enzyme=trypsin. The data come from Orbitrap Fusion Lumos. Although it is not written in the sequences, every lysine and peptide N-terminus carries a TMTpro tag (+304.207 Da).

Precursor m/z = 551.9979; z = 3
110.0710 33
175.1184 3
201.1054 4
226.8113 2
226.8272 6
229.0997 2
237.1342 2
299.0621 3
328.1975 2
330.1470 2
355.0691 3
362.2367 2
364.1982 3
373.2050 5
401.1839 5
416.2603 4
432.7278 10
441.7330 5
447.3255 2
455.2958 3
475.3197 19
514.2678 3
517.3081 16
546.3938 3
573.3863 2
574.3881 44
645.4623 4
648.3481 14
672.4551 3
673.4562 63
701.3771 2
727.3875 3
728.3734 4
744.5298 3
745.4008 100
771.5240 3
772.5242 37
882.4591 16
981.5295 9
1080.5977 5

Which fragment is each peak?
175.12: y1 +R
416.26: y4 +ALG
517.31: y5 +T
648.35: y6 +M
745.40: y7 +P
373.21: y7++
882.46: y8 +H
441.73: y8++
981.53: y9 +V
1080.60: y10 +V
362.24: b1 +G
475.32: b2 +L
574.39: b3 +V
673.46: b4 +V
772.52: b5 +V
455.30: b6++ +H
328.20: y3-NH3
727.39: y7-H2O
728.37: y7-NH3
364.20: y7-H2O++
432.73: y8-H2O++
447.33: a2
546.39: a3
645.46: a4
744.53: a5
201.11: PM-CO internal
229.10: PM internal
237.13: VH internal
330.15: PMT internal
401.18: PMTA internal
514.27: PMTAL internal
110.07: immonium H

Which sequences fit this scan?
GLVVVHPMTALGR 0.99

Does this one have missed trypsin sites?
No, none.

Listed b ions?
b1, b2, b3, b4, b5 and b6.

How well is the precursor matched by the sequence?
A theoretical m/z of 551.9980 puts the error at -0.1 ppm.